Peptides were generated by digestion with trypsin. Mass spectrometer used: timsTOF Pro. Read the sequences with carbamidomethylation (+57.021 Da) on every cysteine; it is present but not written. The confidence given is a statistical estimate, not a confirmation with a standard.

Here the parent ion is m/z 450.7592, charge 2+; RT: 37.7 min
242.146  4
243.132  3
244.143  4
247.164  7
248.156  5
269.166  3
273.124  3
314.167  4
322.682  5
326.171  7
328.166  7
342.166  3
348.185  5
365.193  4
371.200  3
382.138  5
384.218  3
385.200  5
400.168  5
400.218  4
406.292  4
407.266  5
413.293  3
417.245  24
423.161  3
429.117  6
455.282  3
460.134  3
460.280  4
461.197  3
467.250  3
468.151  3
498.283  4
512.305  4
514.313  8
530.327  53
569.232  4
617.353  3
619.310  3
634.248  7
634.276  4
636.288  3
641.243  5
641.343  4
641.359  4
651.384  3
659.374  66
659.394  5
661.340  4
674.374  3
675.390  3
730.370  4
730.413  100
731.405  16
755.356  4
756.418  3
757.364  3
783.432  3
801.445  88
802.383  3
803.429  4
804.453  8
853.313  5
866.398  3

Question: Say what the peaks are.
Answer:
- 730.413: y6
- 801.445: y7
- 659.374: y5
- 530.327: y4
- 417.245: y3
- 242.146: b3
- 400.218: y3-NH3
- 641.359: y5-H2O
- 783.432: y7-H2O
- 243.132: int(EL)

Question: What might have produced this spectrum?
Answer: VAAELIER
Confidence: 99%

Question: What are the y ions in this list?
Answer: y3, y4, y5, y6 and y7.

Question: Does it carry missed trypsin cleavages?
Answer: The peptide contains none.